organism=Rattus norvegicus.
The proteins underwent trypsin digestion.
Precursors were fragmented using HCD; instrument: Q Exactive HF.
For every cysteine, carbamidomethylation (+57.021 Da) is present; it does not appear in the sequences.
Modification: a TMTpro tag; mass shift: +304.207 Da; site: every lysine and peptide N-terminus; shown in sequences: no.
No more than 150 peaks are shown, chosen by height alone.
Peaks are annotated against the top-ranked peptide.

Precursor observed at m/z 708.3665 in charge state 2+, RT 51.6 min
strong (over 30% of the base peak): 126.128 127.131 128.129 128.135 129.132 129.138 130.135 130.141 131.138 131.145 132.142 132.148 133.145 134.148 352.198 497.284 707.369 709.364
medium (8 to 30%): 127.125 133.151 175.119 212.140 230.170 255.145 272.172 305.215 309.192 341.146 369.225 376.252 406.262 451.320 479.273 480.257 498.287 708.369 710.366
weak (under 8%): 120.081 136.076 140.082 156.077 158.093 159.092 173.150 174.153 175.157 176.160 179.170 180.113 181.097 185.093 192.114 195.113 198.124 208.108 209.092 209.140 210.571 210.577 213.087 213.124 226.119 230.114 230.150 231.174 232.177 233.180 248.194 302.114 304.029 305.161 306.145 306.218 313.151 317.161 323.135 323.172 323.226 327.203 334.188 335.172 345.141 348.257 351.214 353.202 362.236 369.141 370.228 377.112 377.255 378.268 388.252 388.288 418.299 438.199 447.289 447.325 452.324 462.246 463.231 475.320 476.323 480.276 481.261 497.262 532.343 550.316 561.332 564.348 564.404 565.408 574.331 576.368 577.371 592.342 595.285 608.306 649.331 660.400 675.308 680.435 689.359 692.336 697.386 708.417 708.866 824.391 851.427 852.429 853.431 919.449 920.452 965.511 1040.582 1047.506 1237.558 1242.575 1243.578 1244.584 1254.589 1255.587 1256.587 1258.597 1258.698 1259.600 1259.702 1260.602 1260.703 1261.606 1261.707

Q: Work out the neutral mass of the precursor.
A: 1414.718 Da; that is (m/z − 1.00728) times 2.

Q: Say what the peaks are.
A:
129.13 → reporter
497.28 → y(4)
129.14 → reporter
130.14 → reporter
130.14 → reporter
134.15 → reporter
128.14 → reporter
127.13 → reporter
132.15 → reporter
131.14 → reporter
128.13 → reporter
126.13 → reporter
133.15 → reporter
132.14 → reporter
131.15 → reporter
352.20 → y(3)-NH3
127.13 → reporter
133.15 → reporter
479.27 → y(4)-H2O
369.23 → y(3)
255.15 → y(2)-NH3
480.26 → y(4)-NH3
175.12 → y(1)
406.26 → b(1)
305.22 → intact tag
498.29 → y(4) isotope
272.17 → y(2)
708.37 → prec++
341.15 → int. PDQ
919.45 → b(5)
213.09 → int. DP
158.09 → y(1)-NH3
692.34 → y(6)-NH3
378.27 → a(1)
592.34 → b(2)
323.17 → int. QPP
351.21 → y(3)-H2O
480.28 → y(4)-H2O isotope
564.35 → a(2)
195.11 → int. PP
353.20 → y(3)-NH3 isotope
595.29 → y(5)-NH3
481.26 → y(4)-NH3 isotope
438.20 → int. PDQP
306.22 → intact tag isotope
185.09 → int. DP-CO
370.23 → y(3) isotope
159.09 → imm. W
708.87 → prec++ isotope
198.12 → int. QP-CO
920.45 → b(5) isotope
1047.51 → b(6)
574.33 → b(2)-H2O
226.12 → int. QP
689.36 → b(3)-H2O
302.11 → int. WD
824.39 → y(7)

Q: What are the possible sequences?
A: TWDPDQPPR
Match confidence: high

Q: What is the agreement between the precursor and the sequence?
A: Theoretical m/z 708.3656; mass error +1.3 ppm.

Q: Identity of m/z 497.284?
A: The peak at m/z 497.284 is the ion y(4), which here means the last 4 residues (QPPR), charge 1+.

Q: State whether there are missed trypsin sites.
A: Count: 0.

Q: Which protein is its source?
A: Cytochrome P450 2D3 (Cyp2d3, P12938), residues 264 to 272.